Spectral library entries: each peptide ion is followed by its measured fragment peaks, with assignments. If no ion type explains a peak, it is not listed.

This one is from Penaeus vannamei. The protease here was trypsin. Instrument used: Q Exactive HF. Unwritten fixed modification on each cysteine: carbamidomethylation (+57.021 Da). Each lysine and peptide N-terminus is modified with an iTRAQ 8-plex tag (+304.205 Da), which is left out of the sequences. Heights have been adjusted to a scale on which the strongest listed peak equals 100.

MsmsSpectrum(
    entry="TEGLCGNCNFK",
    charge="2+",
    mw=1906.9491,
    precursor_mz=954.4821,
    msms={133.0427: (16, "Imm-C(cam)"), 305.2090: (61, "cleaved tag"), 406.2578: (50, "b1"), 451.3150: (100, "y1"), 507.3033: (16, "a2"), 517.2891: (16, "b2-H2O"), 535.3016: (72, "b2"), 592.3207: (52, "b3"), 598.3806: (30, "y2"), 677.4131: (34, "a4"), 705.4060: (66, "b4"), 712.4177: (20, "y3"), 865.4402: (33, "b5"), 922.4598: (15, "b6"), 945.4650: (22, "precursor-H2O++"), 945.9690: (32, "precursor-NH3++"), 1036.5042: (42, "b7"), 1043.5288: (29, "y6"), 1203.5469: (27, "y7"), 1310.5677: (23, "b9"), 1373.6724: (22, "y9"), 1457.6558: (19, "b10")}
)
Est. probability: 99%

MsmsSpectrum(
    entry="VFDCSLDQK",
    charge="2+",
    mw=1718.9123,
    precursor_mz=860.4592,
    msms={376.2876: (16, "a1"), 404.2777: (100, "b1"), 451.3138: (59, "y1"), 551.3484: (16, "b2"), 562.3478: (22, "y2-NH3"), 579.3752: (28, "y2"), 666.3731: (41, "b3"), 694.4070: (13, "y3"), 913.4441: (9, "b5"), 1054.5483: (13, "y6"), 1141.5479: (26, "b7"), 1169.5739: (9, "y7"), 1316.6475: (19, "y8")}
)
Est. probability: 99%

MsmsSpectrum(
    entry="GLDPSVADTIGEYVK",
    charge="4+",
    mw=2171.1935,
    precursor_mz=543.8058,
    msms={102.0550: (11, "Imm-E"), 136.0756: (64, "Imm-Y"), 157.0965: (9, "int(PS-CO)"), 185.0920: (6, "int(PS)"), 187.0711: (10, "int(AD)"), 217.0818: (5, "int(DT)"), 235.1437: (7, "int(YV-CO)"), 263.1379: (6, "int(YV)"), 362.2312: (15, "b1"), 451.3154: (100, "y1"), 470.2231: (6, "int(PSVAD)"), 475.3148: (15, "b2"), 550.3845: (25, "y2"), 590.3440: (53, "b3"), 713.4453: (8, "y3"), 756.4128: (15, "b5-H2O"), 774.4273: (10, "b5"), 873.5001: (7, "b6"), 899.5097: (7, "y5"), 1142.6069: (6, "b9-H2O")}
)
Est. probability: 99%

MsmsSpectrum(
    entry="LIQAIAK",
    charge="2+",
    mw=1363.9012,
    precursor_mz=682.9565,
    msms={418.2938: (100, "b1"), 451.3148: (82, "y1"), 522.3549: (28, "y2"), 531.3784: (35, "b2"), 659.4451: (23, "b3"), 706.4763: (16, "y4"), 730.4738: (26, "b4"), 834.5365: (14, "y5"), 843.5580: (18, "b5"), 914.6017: (12, "b6"), 947.6223: (22, "y6")}
)
Est. probability: 95%

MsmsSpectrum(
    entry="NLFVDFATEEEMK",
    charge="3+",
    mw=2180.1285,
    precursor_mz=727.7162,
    msms={102.0555: (28, "Imm-E"), 104.0532: (10, "Imm-M"), 362.1725: (14, "int(FVD)"), 451.3160: (100, "y1"), 532.3392: (40, "b2"), 582.3571: (41, "y2"), 679.4106: (44, "b3"), 711.4022: (23, "y3"), 778.4810: (25, "b4"), 840.4362: (25, "y4"), 893.5025: (77, "b5"), 1040.5781: (19, "b6"), 1070.5464: (10, "y6"), 1111.6036: (19, "b7"), 1194.6440: (10, "b8-H2O")}
)
Est. probability: 98%

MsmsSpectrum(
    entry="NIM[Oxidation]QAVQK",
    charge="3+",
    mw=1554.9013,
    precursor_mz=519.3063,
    msms={101.0711: (31, "Imm-Q"), 305.2086: (35, "cleaved tag"), 419.2516: (81, "b1"), 451.3133: (100, "y1"), 504.3404: (16, "a2"), 532.3351: (95, "b2"), 561.3621: (25, "y2-H2O"), 562.3475: (62, "y2-NH3"), 579.3725: (48, "y2"), 678.4431: (40, "y3"), 807.4288: (28, "b4"), 878.4617: (28, "b5")}
)
Est. probability: 99%